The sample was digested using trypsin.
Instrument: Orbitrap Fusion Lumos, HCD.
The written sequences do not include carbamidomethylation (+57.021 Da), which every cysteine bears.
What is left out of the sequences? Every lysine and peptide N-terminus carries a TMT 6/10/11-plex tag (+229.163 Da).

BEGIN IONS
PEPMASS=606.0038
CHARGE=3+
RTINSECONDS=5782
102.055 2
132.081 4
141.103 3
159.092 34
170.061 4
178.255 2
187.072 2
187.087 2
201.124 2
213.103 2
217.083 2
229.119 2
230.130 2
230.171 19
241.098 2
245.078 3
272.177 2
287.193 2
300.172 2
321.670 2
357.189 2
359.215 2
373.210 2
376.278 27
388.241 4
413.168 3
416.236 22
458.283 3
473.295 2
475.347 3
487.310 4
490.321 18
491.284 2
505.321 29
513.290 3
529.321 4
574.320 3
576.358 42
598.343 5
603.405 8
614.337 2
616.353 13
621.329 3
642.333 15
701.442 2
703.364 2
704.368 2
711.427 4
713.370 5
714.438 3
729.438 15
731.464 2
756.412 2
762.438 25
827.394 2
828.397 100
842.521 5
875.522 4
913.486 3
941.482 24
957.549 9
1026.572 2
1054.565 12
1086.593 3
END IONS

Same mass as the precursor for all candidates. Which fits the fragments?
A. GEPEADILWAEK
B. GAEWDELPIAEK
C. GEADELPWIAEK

A = GEPEADILWAEK.

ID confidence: near certain, 99%
Peak assignments: {"y1": 376.278, "y2": 505.321, "y3": 576.358, "y4": 762.438, "y5": 875.522, "b1": 287.193, "b2": 416.236, "b3": 513.290, "b4": 642.333, "b5": 713.370, "b6": 828.397, "b7": 941.482, "b8": 1054.565, "y2-H2O": 487.310, "y4-NH3^2": 373.210, "y11-H2O^2": 756.412, "a2": 388.241, "a4": 614.337, "a7": 913.486, "a8": 1026.572, "int. AD": 187.072, "int. DI-CO": 201.124, "int. DI": 229.119, "int. LW-CO": 272.177, "int. LW": 300.172, "int. PEAD": 413.168, "imm(E)": 102.055, "imm(W)": 159.092, "cleaved tag": 230.171}